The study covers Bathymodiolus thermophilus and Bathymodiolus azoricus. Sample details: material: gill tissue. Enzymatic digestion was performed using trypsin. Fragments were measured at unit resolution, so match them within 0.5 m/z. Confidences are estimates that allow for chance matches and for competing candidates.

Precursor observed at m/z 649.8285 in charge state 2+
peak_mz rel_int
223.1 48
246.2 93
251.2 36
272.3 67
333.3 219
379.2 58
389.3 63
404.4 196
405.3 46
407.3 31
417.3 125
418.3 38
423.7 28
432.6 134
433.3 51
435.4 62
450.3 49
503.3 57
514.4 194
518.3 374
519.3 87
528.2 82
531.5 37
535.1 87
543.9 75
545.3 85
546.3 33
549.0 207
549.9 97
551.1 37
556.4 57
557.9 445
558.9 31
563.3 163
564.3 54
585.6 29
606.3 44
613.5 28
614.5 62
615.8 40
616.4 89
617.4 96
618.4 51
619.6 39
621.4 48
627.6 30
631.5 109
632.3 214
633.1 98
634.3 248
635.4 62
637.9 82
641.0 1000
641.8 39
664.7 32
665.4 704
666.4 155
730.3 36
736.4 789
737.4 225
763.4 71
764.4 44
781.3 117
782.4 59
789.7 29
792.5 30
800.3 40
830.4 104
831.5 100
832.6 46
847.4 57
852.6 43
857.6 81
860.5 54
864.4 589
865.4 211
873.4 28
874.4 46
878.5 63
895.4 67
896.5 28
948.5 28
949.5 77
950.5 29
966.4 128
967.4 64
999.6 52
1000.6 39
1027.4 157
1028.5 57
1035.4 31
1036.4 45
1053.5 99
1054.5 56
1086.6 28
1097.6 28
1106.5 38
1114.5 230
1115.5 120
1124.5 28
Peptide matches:
- ALSYQAFNASAR: very strong
Modifications: none
Mass error: +0.7 ppm
Matched intensity: 72%
Neutral mass: 1297.642 Da
Order taken from the database: A1-L2
Explained peaks:
641.0: precursor-H2O++
736.4: y7
665.4: y6
864.4: y8
557.9: y10++
518.3: y5
634.3: b6
1114.5: y10
737.4: y7 M+1
333.3: y3 or y6++
865.4: y8 M+1
404.4: y4
514.4: y9++
563.3: b5
1027.4: y9
666.4: y6 M+1
966.4: b9
417.3: b4-H2O
1115.5: y10 M+1
781.3: b7
1053.5: b10
617.4: b6-NH3
246.2: y2
519.3: y5 M+1
545.3: b5-H2O
949.5: b9-NH3
763.4: b7-H2O
272.3: b3
895.4: b8
967.4: b9 M+1
878.5: b8-NH3
635.4: b6 M+1
782.4: b7 M+1
1028.5: y9 M+1
847.4: y8-NH3
1054.5: b10 M+1
564.3: b5 M+1
618.4: b6-NH3 M+1
405.3: y4 M+1
1036.4: b10-NH3
1106.5: b11-H2O
418.3: b4-H2O M+1
407.3: a4
1035.4: b10-H2O
950.5: b9-NH3 M+1
896.5: b8 M+1
1097.6: y10-NH3
948.5: b9-H2O
1124.5: b11